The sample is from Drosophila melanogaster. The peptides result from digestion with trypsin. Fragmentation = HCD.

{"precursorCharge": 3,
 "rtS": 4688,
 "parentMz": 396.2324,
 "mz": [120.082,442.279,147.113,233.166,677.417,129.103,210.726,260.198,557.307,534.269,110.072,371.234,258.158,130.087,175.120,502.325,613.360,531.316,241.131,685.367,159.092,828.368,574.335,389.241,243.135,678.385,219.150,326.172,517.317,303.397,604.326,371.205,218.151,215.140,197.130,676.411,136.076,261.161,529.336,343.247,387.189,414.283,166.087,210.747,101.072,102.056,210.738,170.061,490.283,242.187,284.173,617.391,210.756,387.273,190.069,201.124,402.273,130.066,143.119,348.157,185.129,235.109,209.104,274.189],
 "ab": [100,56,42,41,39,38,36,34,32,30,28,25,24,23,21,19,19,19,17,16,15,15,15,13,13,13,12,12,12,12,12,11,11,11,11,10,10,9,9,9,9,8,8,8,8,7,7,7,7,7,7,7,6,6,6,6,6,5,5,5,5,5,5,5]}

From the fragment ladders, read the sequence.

The precursor, m/z 396.2324 with charge state 3+, has neutral mass 1185.675 Da.

y series, C-terminal end first, starting from the mass of water plus a proton (19.018):
y1 147.113: +128.095 = K
y2 260.198: +113.085 = L/I
y3 389.241: +129.043 = E
y4 502.325: +113.084 = L/I
The gap from the last y ion to the whole peptide (MH+) is 684.36, which corresponds to an open gap

b ladder, starting at 1.007 for a proton, read from the N-terminus:
b2 258.158: +257.151 = a mass that would fit E + K, or R + T
b4 442.279: +184.121 = a mass that would fit A + L/I
b5 557.307: +115.028 = D
b6 685.367: +128.060 = Q

What the steps support is [257.151][184.121]DQLELK; they leave the rest open. I and L are not distinguished.

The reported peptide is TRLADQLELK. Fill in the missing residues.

The gap of 257.151 is TR, calculated 257.149.
The gap of 184.121 is LA, calculated 184.121.
The whole peptide comes to 1185.672 Da, against 1185.675 measured.

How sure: very strong, 99%
Interpreted peaks: Q immonium = 101.07, E immonium = 102.06, y1-18 = 129.10, y1-17 = 130.09, y1 = 147.11, b2-17 = 241.13, y2-18 = 242.19, b2 = 258.16, y2 = 260.20, a3 = 343.25, y3 = 389.24, a4 = 414.28, b4 = 442.28, y4 = 502.33, b5 = 557.31, y5-17 = 613.36, b6 = 685.37